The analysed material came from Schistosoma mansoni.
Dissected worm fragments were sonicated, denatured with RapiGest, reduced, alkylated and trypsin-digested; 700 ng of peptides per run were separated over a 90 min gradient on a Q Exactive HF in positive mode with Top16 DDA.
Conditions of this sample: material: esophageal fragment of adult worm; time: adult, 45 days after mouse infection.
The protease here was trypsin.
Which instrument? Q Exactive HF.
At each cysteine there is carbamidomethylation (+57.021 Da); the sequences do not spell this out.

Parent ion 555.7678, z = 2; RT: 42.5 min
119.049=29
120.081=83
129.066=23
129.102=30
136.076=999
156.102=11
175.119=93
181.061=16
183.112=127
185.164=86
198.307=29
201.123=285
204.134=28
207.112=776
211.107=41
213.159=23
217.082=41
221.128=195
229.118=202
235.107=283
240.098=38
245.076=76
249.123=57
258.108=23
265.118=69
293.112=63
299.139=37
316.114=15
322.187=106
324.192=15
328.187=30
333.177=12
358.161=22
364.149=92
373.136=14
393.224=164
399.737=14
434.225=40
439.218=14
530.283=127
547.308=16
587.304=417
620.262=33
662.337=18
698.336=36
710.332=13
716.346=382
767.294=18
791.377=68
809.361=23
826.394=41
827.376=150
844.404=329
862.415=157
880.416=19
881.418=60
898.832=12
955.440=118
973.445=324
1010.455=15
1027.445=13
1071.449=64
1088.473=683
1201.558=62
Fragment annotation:
m/z 204.134: y2
m/z 333.177: y3
m/z 434.225: y4
m/z 547.308: y5
m/z 662.337: y6
m/z 791.377: y7
m/z 862.415: y8
m/z 249.123: b2
m/z 129.102: y1-H2O
m/z 530.283: y5-NH3
m/z 844.404: y8-H2O
m/z 221.128: a2
m/z 120.081: imm. F
Peptide: TFAEDLTEGK [firm, 99%]
Modified residues: none | Error: -2.7 ppm
Apparently also in the isolation window: AYEVLDEQEGHAFR [z=3] - y1 175.119, b2 235.107, y2 322.187, b3 364.149, y3 393.224, y5 587.304, y6 716.346, y8 973.445, y9 1088.473, y10 1201.558